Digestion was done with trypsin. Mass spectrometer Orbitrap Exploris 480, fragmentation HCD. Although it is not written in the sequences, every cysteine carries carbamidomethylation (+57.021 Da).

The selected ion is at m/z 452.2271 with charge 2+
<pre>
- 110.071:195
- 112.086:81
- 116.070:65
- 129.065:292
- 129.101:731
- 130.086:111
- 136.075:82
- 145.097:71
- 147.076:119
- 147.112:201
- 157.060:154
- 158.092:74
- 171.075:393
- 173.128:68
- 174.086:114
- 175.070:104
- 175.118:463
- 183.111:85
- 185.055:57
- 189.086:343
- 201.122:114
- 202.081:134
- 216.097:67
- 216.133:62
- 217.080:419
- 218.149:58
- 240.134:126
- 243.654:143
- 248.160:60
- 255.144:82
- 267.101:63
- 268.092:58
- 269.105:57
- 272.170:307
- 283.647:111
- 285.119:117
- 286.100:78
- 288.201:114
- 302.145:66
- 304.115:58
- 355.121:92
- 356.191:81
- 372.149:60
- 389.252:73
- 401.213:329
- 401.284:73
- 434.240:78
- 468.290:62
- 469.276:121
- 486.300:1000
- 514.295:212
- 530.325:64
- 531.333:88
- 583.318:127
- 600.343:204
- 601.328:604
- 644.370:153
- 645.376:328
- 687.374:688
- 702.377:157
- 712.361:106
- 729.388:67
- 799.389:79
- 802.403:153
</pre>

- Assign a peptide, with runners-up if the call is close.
  NSTSIEPR
Chance of being right: 98%
Also possible: none

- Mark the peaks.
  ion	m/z
y5	601.328
y1	175.118
y3	401.213
y2	272.170
y4	514.295
y6	702.377
b2	202.081
y5-18	583.318
b3-18	285.119
a2	174.086
y2-17	255.144
R-17 immonium	112.086
b3-17	286.100
y1-17	158.092
b4-18	372.149
b2-17	185.055
Probably co-isolated: TDSNPTLR (2+, m/z 452.23): b2 217.080, y2 288.201, b3 304.115, y3 389.252, y4 486.300, y5 600.343, y6 687.374, y7 802.403